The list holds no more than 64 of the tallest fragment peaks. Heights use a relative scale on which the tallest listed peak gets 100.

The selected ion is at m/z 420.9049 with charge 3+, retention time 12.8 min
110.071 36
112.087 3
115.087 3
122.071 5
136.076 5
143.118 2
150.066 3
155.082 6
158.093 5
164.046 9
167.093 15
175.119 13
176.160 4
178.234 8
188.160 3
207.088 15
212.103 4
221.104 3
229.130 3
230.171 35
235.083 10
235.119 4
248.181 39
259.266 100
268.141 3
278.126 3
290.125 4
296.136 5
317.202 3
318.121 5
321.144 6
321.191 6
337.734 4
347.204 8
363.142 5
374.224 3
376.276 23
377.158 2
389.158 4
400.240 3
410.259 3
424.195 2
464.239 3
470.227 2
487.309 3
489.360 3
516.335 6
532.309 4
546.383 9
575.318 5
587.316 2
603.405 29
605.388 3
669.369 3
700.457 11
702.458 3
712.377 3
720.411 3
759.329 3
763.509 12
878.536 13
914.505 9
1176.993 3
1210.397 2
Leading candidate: [+229.1629]-YRHLDTAR (0.99)
Modified residues: a TMT 6/10/11-plex tag on the N-terminus; Chemical formula: C52[13C]4H90N17[15N]O15; Monoisotopic mass: 1259.6938 Da; Mass error: -0.7 ppm; Explained intensity: 24%; Cleavages seen: 5 of 7; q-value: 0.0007; Protein match: Polyketide biosynthesis 3-hydroxy-3-methylglutaryl-ACP synthase PksG (pksG, P40830); Protein positions: 26-33; Organism: Bacillus subtilis; Measured neutral mass: 1259.693 Da
Ions assigned:
110.071 36 H immonium
112.087 3 R-NH3 immonium
115.087 3 ?
122.071 5 ?
136.076 5 Y immonium
143.118 2 ?
150.066 3 ?
155.082 6 ?
158.093 5 y1-NH3
164.046 9 ?
167.093 15 ?
175.119 13 y1
176.160 4 ?
178.234 8 ?
188.160 3 ?
207.088 15 ?
212.103 4 ?
221.104 3 ?
229.130 3 y2-NH3
230.171 35 tag ion
235.083 10 ?
235.119 4 ?
248.181 39 ?
259.266 100 ?
268.141 3 ?
278.126 3 ?
290.125 4 ?
296.136 5 ?
317.202 3 ?
318.121 5 ?
321.144 6 ?
321.191 6 ?
337.734 4 ?
347.204 8 y3
363.142 5 ?
374.224 3 ?
376.276 23 ?
377.158 2 ?
389.158 4 ?
400.240 3 b4^2+
410.259 3 ?
424.195 2 ?
464.239 3 ?
470.227 2 ?
487.309 3 ?
489.360 3 ?
516.335 6 ?
532.309 4 b2-NH3
546.383 9 ?
575.318 5 y5
587.316 2 ?
603.405 29 ?
605.388 3 ?
669.369 3 b3-NH3
700.457 11 ?
702.458 3 ?
712.377 3 y6
720.411 3 ?
759.329 3 ?
763.509 12 ?
878.536 13 ?
914.505 9 b5
1176.993 3 ?
1210.397 2 ?

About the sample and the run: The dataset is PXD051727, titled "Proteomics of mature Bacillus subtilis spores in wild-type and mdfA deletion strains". Sample source (organism): Bacillus subtilis PY79. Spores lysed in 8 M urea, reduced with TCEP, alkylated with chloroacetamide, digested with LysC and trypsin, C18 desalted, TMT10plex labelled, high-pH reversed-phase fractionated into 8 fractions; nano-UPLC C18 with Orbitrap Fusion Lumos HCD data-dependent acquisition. Experimental condition: strain: PY79; material: mature spores; extract: high pH reversed-phase peptide fraction; fraction: 3. Cleavage enzyme: trypsin.